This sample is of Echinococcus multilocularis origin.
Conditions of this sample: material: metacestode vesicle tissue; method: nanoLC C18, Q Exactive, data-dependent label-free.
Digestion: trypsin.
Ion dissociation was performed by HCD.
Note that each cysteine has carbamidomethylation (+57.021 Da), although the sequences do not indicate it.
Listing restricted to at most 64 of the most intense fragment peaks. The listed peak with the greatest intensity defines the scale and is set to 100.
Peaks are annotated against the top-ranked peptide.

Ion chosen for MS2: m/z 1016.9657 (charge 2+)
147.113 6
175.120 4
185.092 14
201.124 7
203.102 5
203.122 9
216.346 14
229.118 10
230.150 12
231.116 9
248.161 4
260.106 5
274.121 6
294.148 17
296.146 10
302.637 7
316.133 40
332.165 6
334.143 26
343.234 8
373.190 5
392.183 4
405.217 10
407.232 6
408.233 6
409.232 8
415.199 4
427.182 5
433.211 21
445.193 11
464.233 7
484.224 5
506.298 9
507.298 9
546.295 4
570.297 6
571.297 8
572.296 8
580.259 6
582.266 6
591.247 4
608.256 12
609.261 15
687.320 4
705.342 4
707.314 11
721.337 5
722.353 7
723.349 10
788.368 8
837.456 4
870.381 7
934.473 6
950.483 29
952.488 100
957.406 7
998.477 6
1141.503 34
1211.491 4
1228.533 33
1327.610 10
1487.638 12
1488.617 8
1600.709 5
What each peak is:
147.113: y1
248.161: y2
464.233: y4
707.314: y6
870.381: y7
957.406: y8
1141.503: y10
1228.533: y11
1327.610: y12
1487.638: y13
1600.709: y14
203.102: b2
334.143: b3
433.211: b4
546.295: b5
230.150: y2-H2O
1211.491: y11-NH3
185.092: b2-H2O
316.133: b3-H2O
415.199: b4-H2O
405.217: a4
332.165: internal TMV
373.190: internal VIC
Match: TTMVICVSPSSYNESETK
Posterior probability: 0.99
Formula: C84H137N21O33S2
Monoisotopic mass: 2031.9129 Da
Error: +1.9 ppm
Intensity explained: 40%
Backbone bonds with an ion: 13 of 17
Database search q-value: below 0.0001
Observed mass: 2031.917 Da
Order not shown by the fragments: P9-S10, N13-E14, S15-E16